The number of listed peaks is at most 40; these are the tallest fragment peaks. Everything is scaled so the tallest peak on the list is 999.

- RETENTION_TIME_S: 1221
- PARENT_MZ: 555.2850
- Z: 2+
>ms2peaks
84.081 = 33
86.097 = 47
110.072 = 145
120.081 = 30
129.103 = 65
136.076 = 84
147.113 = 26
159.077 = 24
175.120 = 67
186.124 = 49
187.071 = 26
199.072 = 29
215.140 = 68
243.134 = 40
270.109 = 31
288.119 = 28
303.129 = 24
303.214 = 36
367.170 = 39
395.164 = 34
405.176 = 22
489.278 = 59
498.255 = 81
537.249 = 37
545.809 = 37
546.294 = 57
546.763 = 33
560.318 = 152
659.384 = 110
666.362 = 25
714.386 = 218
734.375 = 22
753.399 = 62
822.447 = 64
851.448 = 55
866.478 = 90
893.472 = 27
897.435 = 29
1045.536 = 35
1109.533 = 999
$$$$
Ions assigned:
y1 +R	175.120
y2 +K	303.214
y4 +GE	489.278
y5 +A	560.318
y6 +V	659.384
y7 +Y	822.447
b3 +ESA	288.119
b2-H2O	199.072
b3-H2O	270.109
parent-NH3^2+	546.763
imm. K-NH3	84.081
imm. Y	136.076
Peptide: ESAYVAGEKR - 99%
Modified residues: none; Molecular formula: C47H76N14O17; Calculated monoisotopic mass: 1108.5513 Da; Intensity explained: 23%; Bonds covered: 6 of 9; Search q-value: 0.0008; Protein: NSFL1 cofactor p47 (NSFL1C, Q9UNZ2); Location: 164-173; Observed mass: 1108.555 Da; Order not fixed by the main ion series: E1-A3, G7-E8

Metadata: The specimen is from Homo sapiens. Sample details: extract: MHC class I immunoprecipitated peptides. The peptides went into the measurement without being digested by a protease. These spectra were measured on orbitrap.